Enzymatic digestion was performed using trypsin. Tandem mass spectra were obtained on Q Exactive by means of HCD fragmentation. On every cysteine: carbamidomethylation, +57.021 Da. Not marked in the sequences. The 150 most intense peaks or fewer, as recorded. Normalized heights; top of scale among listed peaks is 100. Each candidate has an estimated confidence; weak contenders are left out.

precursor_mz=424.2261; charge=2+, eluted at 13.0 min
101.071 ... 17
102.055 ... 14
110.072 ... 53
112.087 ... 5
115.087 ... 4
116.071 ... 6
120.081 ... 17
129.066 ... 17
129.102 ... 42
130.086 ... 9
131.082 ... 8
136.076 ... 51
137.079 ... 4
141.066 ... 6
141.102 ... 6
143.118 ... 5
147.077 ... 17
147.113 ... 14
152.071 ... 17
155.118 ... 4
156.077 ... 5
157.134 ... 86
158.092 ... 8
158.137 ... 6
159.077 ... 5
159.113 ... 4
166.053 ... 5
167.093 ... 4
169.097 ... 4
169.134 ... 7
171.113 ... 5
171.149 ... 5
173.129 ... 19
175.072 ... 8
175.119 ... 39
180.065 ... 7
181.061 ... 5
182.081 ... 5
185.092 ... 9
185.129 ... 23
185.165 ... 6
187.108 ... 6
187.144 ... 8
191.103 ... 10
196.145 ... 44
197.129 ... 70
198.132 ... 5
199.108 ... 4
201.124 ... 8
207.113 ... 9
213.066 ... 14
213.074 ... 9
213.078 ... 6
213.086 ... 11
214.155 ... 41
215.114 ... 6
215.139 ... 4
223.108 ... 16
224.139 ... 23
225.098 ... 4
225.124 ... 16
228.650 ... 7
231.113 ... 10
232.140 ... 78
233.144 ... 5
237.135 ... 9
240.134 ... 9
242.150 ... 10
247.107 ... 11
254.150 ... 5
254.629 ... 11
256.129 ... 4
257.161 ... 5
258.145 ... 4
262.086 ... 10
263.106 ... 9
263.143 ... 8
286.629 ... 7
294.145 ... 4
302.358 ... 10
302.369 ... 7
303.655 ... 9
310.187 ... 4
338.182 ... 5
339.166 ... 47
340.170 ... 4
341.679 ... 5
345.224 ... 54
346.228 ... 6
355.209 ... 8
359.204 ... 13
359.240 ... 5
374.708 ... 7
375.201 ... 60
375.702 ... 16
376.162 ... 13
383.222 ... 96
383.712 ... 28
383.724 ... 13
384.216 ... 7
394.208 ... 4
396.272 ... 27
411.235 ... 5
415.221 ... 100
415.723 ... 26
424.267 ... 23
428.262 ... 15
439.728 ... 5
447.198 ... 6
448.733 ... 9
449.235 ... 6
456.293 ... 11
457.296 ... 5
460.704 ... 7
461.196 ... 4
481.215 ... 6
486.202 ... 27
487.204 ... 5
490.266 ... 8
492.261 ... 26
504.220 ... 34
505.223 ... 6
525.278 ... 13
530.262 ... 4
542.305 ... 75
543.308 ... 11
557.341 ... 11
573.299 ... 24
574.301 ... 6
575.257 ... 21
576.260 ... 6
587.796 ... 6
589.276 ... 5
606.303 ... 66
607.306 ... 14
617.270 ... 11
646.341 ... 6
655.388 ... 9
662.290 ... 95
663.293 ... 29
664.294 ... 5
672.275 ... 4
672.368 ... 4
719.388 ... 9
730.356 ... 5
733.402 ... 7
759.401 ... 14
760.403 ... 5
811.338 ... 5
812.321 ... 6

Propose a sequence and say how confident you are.
QLNM(ox)LGR, 0.99

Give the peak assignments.
y1 175.12; y2 232.14; y3 345.22; y4 492.26; y5 606.30; y5++ 303.66; y6 719.39; b2 242.15; y1-NH3 158.09; y2-NH3 215.11; y4-CH4SO 428.26; y5-CH4SO 542.31; y5-NH3 589.28; y6-CH4SO 655.39; b2-H2O 224.14; b2-NH3 225.12; b3-H2O 338.18; b3-NH3 339.17; b4-NH3 486.20; a1 101.07; a2 214.16; precursor-H2O++ 415.22; immonium R-NH3 112.09; y2 isotope 233.14; b3-NH3 isotope 340.17; y3 isotope 346.23; precursor-H2O++ isotope 415.72; b4-NH3 isotope 487.20; y5-CH4SO isotope 543.31; y5 isotope 607.31

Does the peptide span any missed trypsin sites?
Zero.